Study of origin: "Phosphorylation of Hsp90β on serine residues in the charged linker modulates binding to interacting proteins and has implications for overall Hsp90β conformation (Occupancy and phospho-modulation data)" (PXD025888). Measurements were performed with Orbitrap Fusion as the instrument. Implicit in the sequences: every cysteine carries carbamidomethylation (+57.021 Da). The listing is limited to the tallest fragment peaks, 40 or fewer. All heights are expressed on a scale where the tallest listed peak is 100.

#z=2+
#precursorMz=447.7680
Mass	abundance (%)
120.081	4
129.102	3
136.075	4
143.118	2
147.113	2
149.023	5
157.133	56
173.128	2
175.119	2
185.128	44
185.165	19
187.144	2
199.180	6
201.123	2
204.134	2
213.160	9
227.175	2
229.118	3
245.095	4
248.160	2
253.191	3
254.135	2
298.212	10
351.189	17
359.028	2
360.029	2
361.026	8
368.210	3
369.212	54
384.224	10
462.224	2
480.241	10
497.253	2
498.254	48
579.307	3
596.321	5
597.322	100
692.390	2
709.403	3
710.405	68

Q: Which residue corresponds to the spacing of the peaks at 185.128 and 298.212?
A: Gap of 113.084 observed, consistent with residue mass 113.084 for leucine or isoleucine (L/I).

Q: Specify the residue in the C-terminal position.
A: That is arginine (R).

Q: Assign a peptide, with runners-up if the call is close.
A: ALIVEPSR[Label:13C(6)15N(4)] [almost certain, 99%]

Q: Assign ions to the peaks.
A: 157.133 [a2], 185.128 [b2], 185.165 [int. IV-CO], 199.180 [int. LI-CO], 201.123 [int. VE-CO], 213.160 [int. IV], 227.175 [int. LI], 229.118 [int. VE], 298.212 [b3], 369.212 [y3], 480.241 [y4-H2O], 498.254 [y4], 579.307 [y5-H2O], 597.322 [y5], 692.390 [b7-H2O], 710.405 [b7]

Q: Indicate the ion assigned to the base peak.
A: The peak at m/z 597.322 is assigned to y5, which represents the last 5 residues (VEPSR), charge 1+.

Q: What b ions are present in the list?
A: b2, b3 and b7.

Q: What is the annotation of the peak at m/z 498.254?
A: You are looking at y4 at m/z 498.254, which corresponds to the last 4 residues (EPSR), charge 1+.

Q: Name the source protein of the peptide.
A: ATP-dependent RNA helicase DDX1 (DDX1, Q92499), residues 289 to 296.